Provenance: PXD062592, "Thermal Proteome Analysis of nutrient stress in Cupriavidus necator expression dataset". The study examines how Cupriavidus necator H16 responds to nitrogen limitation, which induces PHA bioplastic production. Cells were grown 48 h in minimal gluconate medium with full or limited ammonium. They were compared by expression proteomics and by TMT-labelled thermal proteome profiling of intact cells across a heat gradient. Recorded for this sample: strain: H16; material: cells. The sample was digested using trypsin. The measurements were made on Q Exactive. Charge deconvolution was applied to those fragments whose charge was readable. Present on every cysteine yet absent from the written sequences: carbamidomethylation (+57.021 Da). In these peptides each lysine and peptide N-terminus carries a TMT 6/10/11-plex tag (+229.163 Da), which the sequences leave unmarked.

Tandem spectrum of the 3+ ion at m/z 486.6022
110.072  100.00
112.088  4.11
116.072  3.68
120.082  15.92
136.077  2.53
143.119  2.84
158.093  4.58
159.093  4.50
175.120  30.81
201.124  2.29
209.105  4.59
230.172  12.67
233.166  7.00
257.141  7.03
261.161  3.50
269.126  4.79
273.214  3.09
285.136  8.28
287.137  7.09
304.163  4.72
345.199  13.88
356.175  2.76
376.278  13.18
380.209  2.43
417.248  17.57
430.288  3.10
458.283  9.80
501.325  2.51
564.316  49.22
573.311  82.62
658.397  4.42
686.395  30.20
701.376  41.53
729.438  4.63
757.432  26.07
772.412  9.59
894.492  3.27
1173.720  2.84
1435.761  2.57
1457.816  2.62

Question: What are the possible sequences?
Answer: {"DIDLAHFIER": 0.99}

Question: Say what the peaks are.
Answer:
immonium H: 110.072
immonium R-NH3: 112.088
immonium F: 120.082
y1-NH3+: 158.093
y1+: 175.120
AH internal: 209.105
whole tag: 230.172
FI-CO internal: 233.166
HF-CO internal: 257.141
FI internal: 261.161
HF internal: 285.136
y2-NH3+: 287.137
y2+: 304.163
b1+: 345.199
AHF internal: 356.175
y3+: 417.248
a2+: 430.288
b2+: 458.283
y4+: 564.316
b3+: 573.311
a4+: 658.397
b4+: 686.395
y5+: 701.376
a5+: 729.438
b5+: 757.432
y6+: 772.412
b6+: 894.492